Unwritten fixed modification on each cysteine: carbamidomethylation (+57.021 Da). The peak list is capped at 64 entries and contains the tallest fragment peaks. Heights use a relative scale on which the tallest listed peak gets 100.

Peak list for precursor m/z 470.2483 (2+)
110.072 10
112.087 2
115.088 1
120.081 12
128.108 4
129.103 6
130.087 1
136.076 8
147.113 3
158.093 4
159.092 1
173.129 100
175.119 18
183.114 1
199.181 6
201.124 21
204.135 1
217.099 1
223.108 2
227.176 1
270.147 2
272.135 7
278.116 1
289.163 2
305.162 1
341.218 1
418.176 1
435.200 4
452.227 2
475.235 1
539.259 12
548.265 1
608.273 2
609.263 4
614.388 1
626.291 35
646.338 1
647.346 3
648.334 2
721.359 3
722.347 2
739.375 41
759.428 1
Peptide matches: {"SILSSYNR": "99%"}
Modifications: none
Chemical formula: C40H66N12O14
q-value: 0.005
Source protein: Aconitate hydratase, mitochondrial (tca-3, Q7S4W0)
Position in protein: 471-478
Measured neutral mass: 938.482 Da
Specificity: one end was not made by the enzyme
Order not shown by the fragments: S1-I2
Peak assignments: 112.087 (imm(R-NH3)) | 136.076 (imm(Y)) | 158.093 (y1-NH3) | 173.129 (a2) | 175.119 (y1) | 183.114 (b2-H2O) | 199.181 (int(IL-CO)) | 201.124 (b2) | 227.176 (int(IL)) | 272.135 (y2-NH3) | 278.116 (int(YN)) | 289.163 (y2) | 435.200 (y3-NH3) | 452.227 (y3) | 539.259 (y4) | 609.263 (y5-NH3) | 626.291 (y5) | 721.359 (y6-H2O) | 722.347 (y6-NH3) | 739.375 (y6)

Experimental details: Biological source: Neurospora crassa. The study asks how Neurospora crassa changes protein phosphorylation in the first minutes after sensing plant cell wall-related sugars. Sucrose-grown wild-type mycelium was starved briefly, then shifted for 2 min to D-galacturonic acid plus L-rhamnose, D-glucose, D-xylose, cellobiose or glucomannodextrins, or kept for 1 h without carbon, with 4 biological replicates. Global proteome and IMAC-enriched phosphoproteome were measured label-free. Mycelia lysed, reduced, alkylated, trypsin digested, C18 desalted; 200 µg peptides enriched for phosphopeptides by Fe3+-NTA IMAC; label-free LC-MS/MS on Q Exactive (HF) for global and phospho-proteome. Experimental condition: strain: FGSC 2489; genotype: wild type; medium: Vogel's salts, pre-grown on 2% sucrose; treatment: D-xylose; dose: 2 mM; time: 2 minute. Digestion: trypsin.